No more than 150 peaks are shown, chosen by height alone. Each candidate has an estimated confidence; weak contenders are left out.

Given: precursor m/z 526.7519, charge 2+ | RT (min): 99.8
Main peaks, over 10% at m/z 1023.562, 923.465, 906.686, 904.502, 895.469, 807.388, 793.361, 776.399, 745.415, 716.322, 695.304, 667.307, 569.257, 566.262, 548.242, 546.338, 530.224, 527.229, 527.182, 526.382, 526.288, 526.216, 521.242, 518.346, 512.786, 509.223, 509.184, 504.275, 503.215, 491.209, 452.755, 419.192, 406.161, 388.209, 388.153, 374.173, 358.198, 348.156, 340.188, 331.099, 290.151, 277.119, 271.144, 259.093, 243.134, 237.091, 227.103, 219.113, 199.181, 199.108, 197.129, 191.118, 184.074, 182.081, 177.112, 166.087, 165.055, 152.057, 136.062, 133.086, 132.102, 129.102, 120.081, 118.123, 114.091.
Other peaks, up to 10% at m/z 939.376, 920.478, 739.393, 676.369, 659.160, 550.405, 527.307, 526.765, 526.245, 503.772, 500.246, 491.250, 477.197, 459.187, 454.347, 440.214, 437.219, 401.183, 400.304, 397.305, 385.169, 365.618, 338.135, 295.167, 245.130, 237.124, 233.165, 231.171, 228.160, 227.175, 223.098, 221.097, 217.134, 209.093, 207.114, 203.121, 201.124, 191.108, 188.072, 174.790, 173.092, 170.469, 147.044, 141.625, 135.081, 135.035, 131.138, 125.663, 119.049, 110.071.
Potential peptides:
* FAAFEEPEL - 0.99
Mods: none; Calculated monoisotopic mass: 1051.4862 Da; Mass error: +2.9 ppm; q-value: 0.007; From protein: Epoxide hydrolase 1 (EPHX1, P07099); Position in protein: 432-440; Protein's organism: Homo sapiens
Matched peaks: y1 132.102 | y3 358.198 | b2 219.113 | b3 290.151 | b4 437.219 | b5 566.262 | b6 695.304 | y1-H2O 114.091 | y2-H2O 243.134 | y3-H2O 340.188 | a2 191.118 | a6 667.307 | int AFE 348.156 | int FEE-H2O 388.153 | int FEE 406.161 | int AAFE 419.192 | int AFEE 477.197 | int FEEP 503.215 | immonium F 120.081

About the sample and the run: The biological source of the sample is Homo sapiens. Conditions of this sample: material: primary tumor tissue (rectum); clinical group: rectum adenocarcinoma; extract: HLA class I peptides (W6/32 immunoprecipitation). The experiment did not involve protease digestion of the sample. Measurements were performed with Orbitrap Ascend as the instrument.